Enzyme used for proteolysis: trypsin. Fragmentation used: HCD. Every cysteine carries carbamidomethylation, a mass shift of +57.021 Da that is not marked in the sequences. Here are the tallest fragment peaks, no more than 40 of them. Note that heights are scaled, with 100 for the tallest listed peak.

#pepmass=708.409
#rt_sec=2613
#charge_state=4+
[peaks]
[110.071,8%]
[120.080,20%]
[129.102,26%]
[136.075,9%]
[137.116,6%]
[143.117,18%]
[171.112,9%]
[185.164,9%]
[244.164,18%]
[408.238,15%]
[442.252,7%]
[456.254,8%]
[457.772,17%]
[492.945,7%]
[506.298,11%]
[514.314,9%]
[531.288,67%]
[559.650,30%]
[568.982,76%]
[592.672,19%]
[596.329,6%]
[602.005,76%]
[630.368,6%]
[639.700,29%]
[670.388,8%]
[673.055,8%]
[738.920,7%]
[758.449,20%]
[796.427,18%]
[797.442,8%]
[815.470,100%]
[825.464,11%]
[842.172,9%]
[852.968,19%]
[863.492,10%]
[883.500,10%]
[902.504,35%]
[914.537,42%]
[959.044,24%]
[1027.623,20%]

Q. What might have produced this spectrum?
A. ALRDAKLDKSQIHDIVLVGGSTRIPK - 0.99

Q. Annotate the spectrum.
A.
110.071 → imm H
129.102 → y1-H2O
244.164 → y2
408.238 → y8^2
442.252 → b8^2
456.254 → b4
457.772 → y9^2
492.945 → b13^3
506.298 → b9^2
514.314 → y10^2
531.288 → b14^3
568.982 → b15^3
602.005 → b16^3
639.700 → b17^3
670.388 → b12^2
738.920 → b13^2
758.449 → y7
796.427 → b14^2
815.470 → y8
825.464 → b23^3
852.968 → b15^2
883.500 → b8
902.504 → b16^2
914.537 → y9
959.044 → b17^2
1027.623 → y10

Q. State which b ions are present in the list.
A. b4, b8, b9, b12, b13, b14, b15, b16, b17 and b23.

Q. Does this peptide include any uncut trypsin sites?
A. 4, namely after R3, K6, K9 and R23.

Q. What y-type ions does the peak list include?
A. y2, y7, y8, y9 and y10.